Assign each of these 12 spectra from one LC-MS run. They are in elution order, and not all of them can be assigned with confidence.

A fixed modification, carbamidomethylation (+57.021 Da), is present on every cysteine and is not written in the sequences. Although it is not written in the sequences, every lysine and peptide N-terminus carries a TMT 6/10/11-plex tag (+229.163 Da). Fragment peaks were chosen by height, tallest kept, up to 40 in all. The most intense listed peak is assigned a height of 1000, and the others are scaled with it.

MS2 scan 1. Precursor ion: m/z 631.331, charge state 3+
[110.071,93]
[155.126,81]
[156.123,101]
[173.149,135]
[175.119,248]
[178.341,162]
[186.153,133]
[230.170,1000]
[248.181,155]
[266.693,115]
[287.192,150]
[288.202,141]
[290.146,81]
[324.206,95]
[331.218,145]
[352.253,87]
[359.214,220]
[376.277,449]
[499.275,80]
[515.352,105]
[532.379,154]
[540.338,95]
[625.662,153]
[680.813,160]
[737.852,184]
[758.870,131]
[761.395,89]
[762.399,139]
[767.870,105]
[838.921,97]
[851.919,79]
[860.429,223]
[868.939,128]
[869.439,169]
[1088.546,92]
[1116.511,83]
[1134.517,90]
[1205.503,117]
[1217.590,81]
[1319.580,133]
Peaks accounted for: 230.170 -> intact tag, 266.693 -> y2^2, 324.206 -> y3^2, 331.218 -> a1, 359.214 -> b1, 376.277 -> y1, 515.352 -> y2-NH3, 532.379 -> y2, 625.662 -> precursor-NH3^3
First choice: ELTYQTEEDRK with a sodium ion in place of a proton (+21.982 Da); the site is not settled
ID confidence: 40%
Neutral mass: 1890.971 Da

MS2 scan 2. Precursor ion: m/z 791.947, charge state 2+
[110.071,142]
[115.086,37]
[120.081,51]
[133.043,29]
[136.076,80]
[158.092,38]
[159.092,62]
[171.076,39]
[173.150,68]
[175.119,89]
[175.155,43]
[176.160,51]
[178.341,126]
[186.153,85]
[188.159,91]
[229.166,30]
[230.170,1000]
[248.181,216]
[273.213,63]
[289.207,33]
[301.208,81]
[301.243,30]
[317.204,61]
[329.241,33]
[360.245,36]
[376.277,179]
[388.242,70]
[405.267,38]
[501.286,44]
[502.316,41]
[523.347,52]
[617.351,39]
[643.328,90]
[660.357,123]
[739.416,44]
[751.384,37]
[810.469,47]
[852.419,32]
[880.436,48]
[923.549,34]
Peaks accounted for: 120.081 -> Imm-F, 230.170 -> intact tag, 273.213 -> a1, 301.208 -> b1, 360.245 -> a2, 376.277 -> y1, 388.242 -> b2, 523.347 -> y2, 739.416 -> y4, 810.469 -> y5, 923.549 -> y6
First choice: ASRDIASEFK at M+1
ID confidence: 90%
Cleavages seen: 7 of 9 | Source protein: Nebulin (NEB, P20929) | Neutral mass: 1581.879 Da (M+1 peak) | Residues the ladder does not order: R3-D4, S7-E8

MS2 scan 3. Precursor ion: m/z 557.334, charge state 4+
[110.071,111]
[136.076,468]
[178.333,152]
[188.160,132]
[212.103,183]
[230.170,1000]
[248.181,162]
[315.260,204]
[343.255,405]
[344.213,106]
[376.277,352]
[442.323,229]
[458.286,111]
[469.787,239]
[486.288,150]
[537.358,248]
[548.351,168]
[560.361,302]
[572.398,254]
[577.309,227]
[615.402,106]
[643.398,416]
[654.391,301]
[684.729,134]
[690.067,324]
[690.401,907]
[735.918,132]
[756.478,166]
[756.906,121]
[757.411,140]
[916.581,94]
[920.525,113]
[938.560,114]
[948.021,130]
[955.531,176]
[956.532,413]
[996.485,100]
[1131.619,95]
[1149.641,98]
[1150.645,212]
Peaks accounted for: 136.076 -> Imm-Y, 230.170 -> intact tag, 315.260 -> a1, 343.255 -> b1, 376.277 -> y1, 442.323 -> b2, 537.358 -> y6^2, 572.398 -> y3, 615.402 -> a4, 643.398 -> b4, 654.391 -> y8^2, 735.918 -> y9^2, 756.478 -> b5
First choice: LVNSLYPDGSKPVK with a sodium ion in place of a proton (+21.982 Da); the site is not settled
ID confidence: 90%
Source protein: Transgelin (TAGLN, Q01995) | Neutral mass: 2225.307 Da

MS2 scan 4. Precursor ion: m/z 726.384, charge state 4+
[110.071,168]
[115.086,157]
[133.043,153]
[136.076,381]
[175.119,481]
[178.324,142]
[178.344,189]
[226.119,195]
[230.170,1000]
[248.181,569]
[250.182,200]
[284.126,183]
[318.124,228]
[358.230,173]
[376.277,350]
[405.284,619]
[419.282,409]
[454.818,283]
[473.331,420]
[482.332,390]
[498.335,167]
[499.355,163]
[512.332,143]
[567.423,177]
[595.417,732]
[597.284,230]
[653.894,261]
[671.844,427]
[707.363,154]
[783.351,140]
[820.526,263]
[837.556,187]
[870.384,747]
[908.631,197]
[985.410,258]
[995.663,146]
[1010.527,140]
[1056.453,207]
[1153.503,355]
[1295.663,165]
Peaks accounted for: 110.071 -> Imm-H, 133.043 -> Imm-C(cam), 136.076 -> Imm-Y, 175.119 -> y1, 230.170 -> intact tag, 250.182 -> b2^2, 284.126 -> int PAD, 419.282 -> b5^2, 482.332 -> b2-NH3, 499.355 -> b2, 595.417 -> b3-NH3, 820.526 -> b5-NH3, 837.556 -> b5
First choice: LRIPQVTPADSGEYVCHVSNGAGSR at M+3
ID confidence: 40%
Neutral mass: 2901.507 Da (M+3 peak)

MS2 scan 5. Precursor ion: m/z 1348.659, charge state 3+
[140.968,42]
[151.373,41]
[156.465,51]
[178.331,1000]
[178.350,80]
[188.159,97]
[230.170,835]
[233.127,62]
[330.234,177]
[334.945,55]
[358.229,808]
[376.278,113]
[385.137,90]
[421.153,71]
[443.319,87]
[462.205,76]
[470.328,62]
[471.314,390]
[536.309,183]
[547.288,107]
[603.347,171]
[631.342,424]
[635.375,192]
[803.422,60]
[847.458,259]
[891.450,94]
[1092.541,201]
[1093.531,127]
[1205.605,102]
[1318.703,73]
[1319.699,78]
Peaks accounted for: 230.170 -> intact tag, 330.234 -> a1, 358.229 -> b1, 376.278 -> y1, 385.137 -> int GPDD, 421.153 -> int CPY, 443.319 -> a2, 471.314 -> b2, 536.309 -> y2, 603.347 -> a3, 631.342 -> b3, 635.375 -> y3, 847.458 -> y5, 891.450 -> b5, 1092.541 -> b8, 1205.605 -> b9, 1318.703 -> b10, 1319.699 -> b10+i
First choice: QICPYGSGIIVGPDDSAVDMDECKEPDVCK at M+2
ID confidence: 90%
Cleavages seen: 11 of 29 | Source protein: Fibrillin-1 (FBN1, P35555) | Neutral mass: 4042.955 Da (M+2 peak) | Residues the ladder does not order: P4-Y5, G6-G8, V11-E25, P26-D27

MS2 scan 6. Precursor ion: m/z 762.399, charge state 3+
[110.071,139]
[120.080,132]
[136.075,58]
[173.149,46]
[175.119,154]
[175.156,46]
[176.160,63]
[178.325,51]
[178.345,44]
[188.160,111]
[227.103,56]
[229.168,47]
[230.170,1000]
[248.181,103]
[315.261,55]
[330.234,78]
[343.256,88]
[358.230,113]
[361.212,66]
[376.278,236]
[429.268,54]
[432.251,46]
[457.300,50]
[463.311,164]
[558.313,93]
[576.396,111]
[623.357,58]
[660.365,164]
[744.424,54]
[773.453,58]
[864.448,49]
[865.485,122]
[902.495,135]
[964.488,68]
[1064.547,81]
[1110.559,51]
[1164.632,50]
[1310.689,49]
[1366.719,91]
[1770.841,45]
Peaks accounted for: 230.170 -> intact tag, 330.234 -> a1, 358.230 -> b1, 376.278 -> y1, 429.268 -> b2, 463.311 -> y2, 558.313 -> b3, 576.396 -> y3, 864.448 -> y14^2, 964.488 -> y16^2
First choice: QAEMEGAVQSIQGELSK + a sodium ion in place of a proton (+21.982 Da) (site open)
ID confidence: 40%
Neutral mass: 2284.175 Da

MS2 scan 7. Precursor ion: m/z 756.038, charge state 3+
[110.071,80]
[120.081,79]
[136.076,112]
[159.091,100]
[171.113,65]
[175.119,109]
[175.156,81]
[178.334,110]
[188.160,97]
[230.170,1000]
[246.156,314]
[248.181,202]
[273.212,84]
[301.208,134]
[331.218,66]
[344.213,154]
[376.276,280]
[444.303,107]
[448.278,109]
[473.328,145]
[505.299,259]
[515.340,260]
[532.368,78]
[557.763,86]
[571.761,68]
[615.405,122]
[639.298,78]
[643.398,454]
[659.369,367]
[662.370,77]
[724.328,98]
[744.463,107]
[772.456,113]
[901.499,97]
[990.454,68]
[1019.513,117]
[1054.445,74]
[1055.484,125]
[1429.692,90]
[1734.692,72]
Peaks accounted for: 136.076 -> Imm-Y, 159.091 -> Imm-W, 230.170 -> intact tag, 246.156 -> y2^2, 344.213 -> b1, 376.276 -> y1, 662.370 -> y4, 724.328 -> b4, 1429.692 -> y10
First choice: NYCGLPGEYWLGNDK with a sodium ion in place of a proton (+21.982 Da) (unlocalised)
ID confidence: 40%
Neutral mass: 2265.092 Da

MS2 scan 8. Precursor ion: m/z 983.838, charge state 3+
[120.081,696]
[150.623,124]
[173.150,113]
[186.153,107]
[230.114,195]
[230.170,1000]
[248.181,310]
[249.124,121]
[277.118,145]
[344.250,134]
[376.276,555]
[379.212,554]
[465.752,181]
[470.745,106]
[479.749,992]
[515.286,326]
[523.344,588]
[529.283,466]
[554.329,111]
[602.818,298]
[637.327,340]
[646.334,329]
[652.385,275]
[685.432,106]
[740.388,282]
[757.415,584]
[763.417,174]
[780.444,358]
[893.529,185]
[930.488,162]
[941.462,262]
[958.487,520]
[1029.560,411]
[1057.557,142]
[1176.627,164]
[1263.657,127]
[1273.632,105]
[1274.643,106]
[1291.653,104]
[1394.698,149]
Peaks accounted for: 120.081 -> Imm-F, 230.114 -> int QT, 230.170 -> intact tag, 249.124 -> int FE-CO, 277.118 -> int FE, 376.276 -> y1, 379.212 -> b6^2, 470.745 -> b8-H2O^2, 479.749 -> b8^2, 523.344 -> y2, 529.283 -> b9^2, 554.329 -> b4-NH3, 602.818 -> b10^2, 637.327 -> b11-H2O^2, 646.334 -> b11^2, 652.385 -> y3, 740.388 -> b6-NH3, 757.415 -> b6, 763.417 -> y4-NH3, 780.444 -> y4, 893.529 -> y5, 941.462 -> b8-NH3, 958.487 -> b8, 1029.560 -> a9, 1057.557 -> b9, 1263.657 -> a11, 1274.643 -> b11-NH3, 1291.653 -> b11
First choice: RAGGAN(+0.98)SNVFSMFEQTQIQEFK at M+1
ID confidence: 90%
Cleavages seen: 10 of 21 | Source protein: Myosin regulatory light chain 2, ventricular/cardiac muscle isoform (MYL2, P10916) | Neutral mass: 2948.492 Da (M+1 peak) | Residues the ladder does not order: R1-N6, S7-N8, M12-Q17

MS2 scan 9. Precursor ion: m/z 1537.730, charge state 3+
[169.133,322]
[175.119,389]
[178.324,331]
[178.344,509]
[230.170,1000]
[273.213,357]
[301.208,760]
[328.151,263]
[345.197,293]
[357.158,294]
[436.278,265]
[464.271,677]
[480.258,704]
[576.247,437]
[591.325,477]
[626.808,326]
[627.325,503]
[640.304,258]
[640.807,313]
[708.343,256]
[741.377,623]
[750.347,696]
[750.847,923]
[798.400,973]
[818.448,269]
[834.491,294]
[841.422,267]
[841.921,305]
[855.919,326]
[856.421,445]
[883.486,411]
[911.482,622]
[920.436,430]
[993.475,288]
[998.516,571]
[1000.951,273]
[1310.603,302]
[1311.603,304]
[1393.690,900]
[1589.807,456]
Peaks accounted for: 175.119 -> y1, 230.170 -> intact tag, 345.197 -> b1, 480.258 -> y4, 640.304 -> b6^2, 640.807 -> b6^2+i, 750.347 -> b8^2, 750.847 -> b8^2+i, 834.491 -> a3, 993.475 -> y9, 1310.603 -> y12, 1311.603 -> y12+i
First choice: DKCPCCYGPLECPVFPTELAFALDTSEGVNQDTFGR at M+2
ID confidence: 60%
Neutral mass: 4610.168 Da (M+2 peak)

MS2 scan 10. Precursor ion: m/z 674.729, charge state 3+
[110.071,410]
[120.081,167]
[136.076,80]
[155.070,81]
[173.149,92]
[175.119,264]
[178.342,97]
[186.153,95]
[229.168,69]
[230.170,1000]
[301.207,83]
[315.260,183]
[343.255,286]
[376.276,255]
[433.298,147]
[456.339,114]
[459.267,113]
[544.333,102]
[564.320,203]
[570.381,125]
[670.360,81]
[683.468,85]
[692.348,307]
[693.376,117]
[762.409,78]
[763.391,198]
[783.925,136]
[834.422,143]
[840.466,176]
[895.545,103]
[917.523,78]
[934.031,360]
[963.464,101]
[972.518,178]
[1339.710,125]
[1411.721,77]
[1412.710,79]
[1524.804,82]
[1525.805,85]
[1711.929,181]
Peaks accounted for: 230.170 -> intact tag, 315.260 -> a1, 343.255 -> b1, 376.276 -> y1, 433.298 -> y2, 456.339 -> b2, 544.333 -> y3-H2O, 570.381 -> b4, 670.360 -> y10^2, 683.468 -> b5, 693.376 -> y4, 783.925 -> y13^2, 840.466 -> y14^2, 917.523 -> b7, 1339.710 -> y10
First choice: LIGGLPDVVTIMEGK plus a sodium ion in place of a proton (+21.982 Da), site not determined
ID confidence: 90%
Source protein: Myomesin-2 (MYOM2, P54296) | Neutral mass: 2021.165 Da

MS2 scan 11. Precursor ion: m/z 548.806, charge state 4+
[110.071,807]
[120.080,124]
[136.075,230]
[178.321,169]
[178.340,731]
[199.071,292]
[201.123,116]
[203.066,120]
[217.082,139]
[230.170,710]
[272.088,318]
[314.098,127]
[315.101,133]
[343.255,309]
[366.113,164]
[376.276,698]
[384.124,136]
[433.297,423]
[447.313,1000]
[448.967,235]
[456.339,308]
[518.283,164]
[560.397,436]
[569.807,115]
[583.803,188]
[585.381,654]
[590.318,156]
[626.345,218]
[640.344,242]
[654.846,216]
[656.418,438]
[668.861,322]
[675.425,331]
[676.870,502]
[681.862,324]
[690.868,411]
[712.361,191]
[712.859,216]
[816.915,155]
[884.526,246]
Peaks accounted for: 110.071 -> Imm-H, 230.170 -> intact tag, 343.255 -> b1, 376.276 -> y1, 447.313 -> y2, 456.339 -> b2, 560.397 -> y3, 585.381 -> b3, 654.846 -> y9^2, 656.418 -> b4, 675.425 -> y4, 712.361 -> y10^2, 712.859 -> y10^2+i, 816.915 -> b12^2, 884.526 -> b6
First choice: LLEALDEMLTHDIAK, carrying a sodium ion in place of a proton (+21.982 Da) at an undetermined site
ID confidence: 90%
Source protein: EH domain-containing protein 2 (EHD2, Q9NZN4) | Neutral mass: 2191.195 Da

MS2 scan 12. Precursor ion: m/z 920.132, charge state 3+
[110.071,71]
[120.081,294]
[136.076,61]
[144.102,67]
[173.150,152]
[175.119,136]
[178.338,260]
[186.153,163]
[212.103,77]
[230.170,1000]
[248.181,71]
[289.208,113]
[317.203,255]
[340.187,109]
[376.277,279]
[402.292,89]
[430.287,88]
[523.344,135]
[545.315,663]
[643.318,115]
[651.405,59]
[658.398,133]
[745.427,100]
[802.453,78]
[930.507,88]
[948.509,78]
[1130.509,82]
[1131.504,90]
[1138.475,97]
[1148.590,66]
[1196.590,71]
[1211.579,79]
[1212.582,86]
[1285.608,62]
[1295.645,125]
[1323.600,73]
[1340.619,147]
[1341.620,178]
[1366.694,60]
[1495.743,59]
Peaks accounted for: 120.081 -> Imm-F, 230.170 -> intact tag, 289.208 -> a1, 317.203 -> b1, 376.277 -> y1, 402.292 -> a2, 430.287 -> b2, 523.344 -> y2, 545.315 -> b3, 651.405 -> y3, 658.398 -> b4, 745.427 -> b5, 802.453 -> b6, 930.507 -> b7, 1148.590 -> y7, 1212.582 -> y19-H2O^2, 1366.694 -> y9, 1495.743 -> y10
First choice: SLDLSGQAFDEAFAEFQQFK plus a sodium ion in place of a proton (+21.982 Da), site not determined
ID confidence: 90%
Source protein: Myomesin-2 (MYOM2, P54296) | Neutral mass: 2757.374 Da

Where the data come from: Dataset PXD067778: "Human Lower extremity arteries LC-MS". This one is from Homo sapiens. The study screens proteins in lower extremity arteries from patients with type 2 diabetes and from non-diabetic controls to find therapeutic targets for diabetic vascular complications. Three diabetic and three control artery samples, obtained at amputation, were labelled with a 6-plex TMT and measured together in repeated injections. Recorded for this sample: material: lower extremity artery. The protease used was trypsin. Recorded with HCD fragmentation (instrument: TripleTOF 5600).